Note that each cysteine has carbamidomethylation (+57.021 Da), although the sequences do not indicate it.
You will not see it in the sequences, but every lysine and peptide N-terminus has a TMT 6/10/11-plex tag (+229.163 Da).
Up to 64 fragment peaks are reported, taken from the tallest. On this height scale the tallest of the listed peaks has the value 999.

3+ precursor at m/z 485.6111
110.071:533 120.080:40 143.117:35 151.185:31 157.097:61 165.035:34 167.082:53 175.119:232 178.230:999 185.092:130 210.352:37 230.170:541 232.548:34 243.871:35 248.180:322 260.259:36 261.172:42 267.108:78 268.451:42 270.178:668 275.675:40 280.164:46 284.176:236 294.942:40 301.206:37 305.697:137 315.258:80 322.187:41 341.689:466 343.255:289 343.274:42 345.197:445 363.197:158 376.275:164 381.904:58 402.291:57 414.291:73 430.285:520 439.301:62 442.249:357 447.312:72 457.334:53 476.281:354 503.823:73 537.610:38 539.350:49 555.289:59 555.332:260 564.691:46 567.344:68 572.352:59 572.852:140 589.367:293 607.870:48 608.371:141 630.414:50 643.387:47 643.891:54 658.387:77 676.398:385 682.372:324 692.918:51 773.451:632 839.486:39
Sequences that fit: {"LSHDPSIISTR": 0.99}
Mods: only the fixed ones | Chemical formula: C60[13C]4H108N17[15N]O20 | Calculated monoisotopic mass: 1453.8092 Da | Share of listed intensity explained: 52% | Cleavages seen: 9 of 10 | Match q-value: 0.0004 | From protein: C2 calcium dependent domain containing 6 (C2cd6, A0A8I6G3E6) | Protein positions: 879-889 | Species: Rattus norvegicus | Order not shown by the fragments: S9-T10
Peak assignments:
  110.071 immonium H
  157.097 PS-28 internal
  167.082 PS-18 internal
  175.119 y1
  185.092 PS internal
  230.170 cleaved tag
  284.176 b3^2
  315.258 a1
  341.689 b4^2
  343.255 b1
  363.197 y3
  402.291 a2
  430.285 b2
  476.281 y4
  539.350 a3
  567.344 b3
  589.367 y5
  658.387 y6-18
  676.398 y6
  682.372 b4
  773.451 y7

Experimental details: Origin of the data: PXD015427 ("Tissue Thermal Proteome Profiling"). This one is from Rattus norvegicus. Protease: trypsin. Spectra were acquired by HCD fragmentation; the instrument was Q Exactive.